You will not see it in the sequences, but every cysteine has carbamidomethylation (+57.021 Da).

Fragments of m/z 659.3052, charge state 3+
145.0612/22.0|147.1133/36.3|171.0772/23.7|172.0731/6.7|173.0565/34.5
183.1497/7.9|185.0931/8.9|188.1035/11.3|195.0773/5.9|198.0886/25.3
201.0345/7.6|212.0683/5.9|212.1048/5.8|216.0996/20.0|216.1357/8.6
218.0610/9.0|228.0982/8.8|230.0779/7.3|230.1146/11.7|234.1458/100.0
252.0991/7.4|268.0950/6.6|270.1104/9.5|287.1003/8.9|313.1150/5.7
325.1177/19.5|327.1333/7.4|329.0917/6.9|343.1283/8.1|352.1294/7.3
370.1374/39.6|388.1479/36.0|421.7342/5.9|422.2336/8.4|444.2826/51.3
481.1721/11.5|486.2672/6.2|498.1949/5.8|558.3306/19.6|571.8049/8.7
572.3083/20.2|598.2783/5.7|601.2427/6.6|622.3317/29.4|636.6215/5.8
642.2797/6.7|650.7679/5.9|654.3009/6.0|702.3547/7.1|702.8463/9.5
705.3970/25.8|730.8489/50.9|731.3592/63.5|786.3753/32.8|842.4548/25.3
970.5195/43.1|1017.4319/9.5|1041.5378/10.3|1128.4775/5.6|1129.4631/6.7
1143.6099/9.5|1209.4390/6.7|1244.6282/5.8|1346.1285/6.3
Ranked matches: {"GDNTQGCTTAGAHFNPLSK": "99%"}
Chemical formula: C81H126N26O30S | Bond coverage: 13 of 18 | Termini: one end was not made by the enzyme
What each peak is:
147.1133	y1
234.1458	y2
444.2826	y4
558.3306	y5
705.3970	y6
842.4548	y7
421.7342	y7(2+)
970.5195	y9
571.8049	y11(2+)
622.3317	y12(2+)
730.8489	y14(2+)
173.0565	b2
287.1003	b3
388.1479	b4
216.1357	y2-H2O
786.3753	y15-NH3(2+)
370.1374	b4-H2O
498.1949	b5-H2O
145.0612	a2
188.1035	int(NT-CO)
198.0886	int(NT-H2O)
212.1048	int(NP)
216.0996	int(NT)
218.0610	int(GC)
230.0779	int(DN)
230.1146	int(TQ)

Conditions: Peptides were produced with trypsin as the protease. The experiment used Q Exactive HF as its mass spectrometer.